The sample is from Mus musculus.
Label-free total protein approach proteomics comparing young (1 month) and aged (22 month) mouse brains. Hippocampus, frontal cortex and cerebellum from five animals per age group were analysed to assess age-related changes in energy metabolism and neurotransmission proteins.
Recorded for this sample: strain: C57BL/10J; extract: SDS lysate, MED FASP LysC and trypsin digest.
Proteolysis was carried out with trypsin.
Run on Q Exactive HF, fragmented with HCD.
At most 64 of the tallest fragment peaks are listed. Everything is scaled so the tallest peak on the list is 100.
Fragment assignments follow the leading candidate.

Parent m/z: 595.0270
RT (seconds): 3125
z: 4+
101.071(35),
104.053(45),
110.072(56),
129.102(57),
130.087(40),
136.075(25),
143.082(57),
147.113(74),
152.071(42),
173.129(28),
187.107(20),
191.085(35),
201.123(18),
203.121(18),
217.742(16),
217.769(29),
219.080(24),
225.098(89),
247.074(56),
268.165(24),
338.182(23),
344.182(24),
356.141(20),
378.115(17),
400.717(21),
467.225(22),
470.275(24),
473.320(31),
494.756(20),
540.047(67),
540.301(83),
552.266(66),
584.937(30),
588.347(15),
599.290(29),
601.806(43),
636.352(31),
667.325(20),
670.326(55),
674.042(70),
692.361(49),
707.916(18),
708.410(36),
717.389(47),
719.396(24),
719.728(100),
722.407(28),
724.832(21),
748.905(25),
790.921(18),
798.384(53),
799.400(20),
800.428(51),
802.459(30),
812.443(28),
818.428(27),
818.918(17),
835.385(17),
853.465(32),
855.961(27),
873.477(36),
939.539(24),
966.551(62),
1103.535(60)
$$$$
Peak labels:
147.113	y1
473.320	y4
588.347	y5
717.389	y6
873.477	y8
494.756	y9^2
1103.535	y10
552.266	y10^2
601.806	y11^2
667.325	y12^2
724.832	y13^2
599.290	b5
670.326	b6
798.384	b7
129.102	y1-18
130.087	y1-17
187.107	y2-17
225.098	b2-18
378.115	internal MDM
101.071	Imm-Q
104.053	Imm-M
Best candidate: NQREAAQMDMVN[Deamidated]DGVEDLRGK
Estimated confidence: high, 99%
Close rivals: none
Modifications: deamidation on N12
Chemical formula: C94H157N31O37S2
Error: -0.4 ppm
Share of listed intensity explained: 37%
Bond coverage: 13 of 20
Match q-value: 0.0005
Source protein: Glutathione S-transferase P 1 (Gstp1, P19157)
Location: 83-103
Taxon: Mus musculus
Order not fixed by the main ion series: N1-A5, G14-V15, L18-G20